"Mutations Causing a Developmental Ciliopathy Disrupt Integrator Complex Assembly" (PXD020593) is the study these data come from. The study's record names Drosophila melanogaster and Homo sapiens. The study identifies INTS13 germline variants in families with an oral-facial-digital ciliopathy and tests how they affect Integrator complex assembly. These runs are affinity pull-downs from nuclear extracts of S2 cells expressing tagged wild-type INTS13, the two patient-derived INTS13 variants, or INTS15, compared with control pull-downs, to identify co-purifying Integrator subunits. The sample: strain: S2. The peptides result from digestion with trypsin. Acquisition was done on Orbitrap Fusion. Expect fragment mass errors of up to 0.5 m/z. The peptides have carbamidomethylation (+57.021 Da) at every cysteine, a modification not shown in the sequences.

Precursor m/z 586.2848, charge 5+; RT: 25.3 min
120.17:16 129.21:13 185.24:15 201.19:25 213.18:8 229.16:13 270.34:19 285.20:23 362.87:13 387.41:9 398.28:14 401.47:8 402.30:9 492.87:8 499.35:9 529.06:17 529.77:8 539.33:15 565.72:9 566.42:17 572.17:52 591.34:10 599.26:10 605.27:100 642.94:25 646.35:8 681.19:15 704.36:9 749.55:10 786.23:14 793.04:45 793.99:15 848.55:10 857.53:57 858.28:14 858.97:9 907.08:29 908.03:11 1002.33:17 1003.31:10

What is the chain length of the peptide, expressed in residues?
The peptide has 25 residues.

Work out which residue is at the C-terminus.
R, that is, arginine.

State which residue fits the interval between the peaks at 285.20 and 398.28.
Peak-to-peak difference 113.08; matches leucine or isoleucine (L/I), residue mass 113.08.

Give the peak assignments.
120.17 -> immonium F, 285.20 -> b2, 362.87 -> y6 2+, 398.28 -> b3, 402.30 -> y3, 492.87 -> b9-H2O 2+, 499.35 -> b4, 529.06 -> y13 3+, 539.33 -> y4, 572.17 -> y14 3+, 605.27 -> y15 3+, 642.94 -> y16 3+, 681.19 -> y17 3+, 749.55 -> y12 2+, 786.23 -> b7, 793.04 -> y13 2+, 848.55 -> y14-H2O 2+, 857.53 -> y14 2+, 907.08 -> y15 2+ or b16-H2O 2+, 1002.33 -> b9, 1003.31 -> b9 M+1

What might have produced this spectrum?
FHLTDGDTDIVESLMRDEEGKHNLR
Posterior probability: 0.99

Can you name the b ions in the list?
b2, b3, b4, b7 and b9.